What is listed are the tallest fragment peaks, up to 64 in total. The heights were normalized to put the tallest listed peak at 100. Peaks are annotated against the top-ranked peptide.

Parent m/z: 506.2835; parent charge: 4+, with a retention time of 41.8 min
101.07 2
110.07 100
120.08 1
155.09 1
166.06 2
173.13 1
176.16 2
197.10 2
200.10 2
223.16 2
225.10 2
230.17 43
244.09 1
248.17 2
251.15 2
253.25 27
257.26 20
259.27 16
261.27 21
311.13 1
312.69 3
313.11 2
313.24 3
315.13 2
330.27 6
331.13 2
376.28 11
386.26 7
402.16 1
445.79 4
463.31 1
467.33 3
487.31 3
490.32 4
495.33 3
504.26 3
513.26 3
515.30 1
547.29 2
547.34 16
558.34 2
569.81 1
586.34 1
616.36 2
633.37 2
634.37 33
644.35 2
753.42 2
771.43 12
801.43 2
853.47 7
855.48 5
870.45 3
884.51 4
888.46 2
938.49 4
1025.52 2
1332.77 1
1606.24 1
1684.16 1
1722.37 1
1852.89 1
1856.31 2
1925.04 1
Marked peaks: 376.28 = y1; 490.32 = y2; 547.34 = y3; 634.37 = y4; 771.43 = y5; 884.51 = y6; 495.33 = b2; 248.17 = b2^2+; 312.69 = b3^2+; 938.49 = b6; 1025.52 = b7; 513.26 = b7^2+; 569.81 = b8^2+; 616.36 = y4-H2O; 753.42 = y5-H2O; 504.26 = b7-H2O^2+; 467.33 = a2; 197.10 = int(HS-CO); 200.10 = int(AQ); 223.16 = int(LH-CO); 225.10 = int(HS); 244.09 = int(QD); 251.15 = int(LH); 313.11 = int(QDS-H2O); 315.13 = int(AQD); 331.13 = int(QDS); 402.16 = int(AQDS); 487.31 = int(K(+229.16)E); 558.34 = int(K(+229.16)EA); 101.07 = immonium Q; 110.07 = immonium H; 230.17 = whole tag
Rank 1: HK(+229.16)EAQDSILHSGNK(+229.16)
P(correct): 99%
Theoretical neutral mass: 2021.1060 Da
Precursor error: -0.5 ppm
Intensity explained: 65%
Bonds covered: 10 of 13
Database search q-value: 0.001
Source protein: LIM domain-binding protein 3 (MGAL_10B071137, A0A8B6FJF6)
Species: Mytilus galloprovincialis
Measured neutral mass: 2021.105 Da
Stretches of unproven order: H1-K2, A4-D6

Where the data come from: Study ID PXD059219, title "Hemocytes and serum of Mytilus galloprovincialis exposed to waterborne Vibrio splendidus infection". Species: Mytilus galloprovincialis. Experimental condition: run type: fraction series; material: hemocytes; tmt mix: 5 control and 5 Vibrio splendidus infected pools; fraction: high pH fraction 4. Proteolytic enzyme: trypsin. Instrument | LTQ Orbitrap Elite.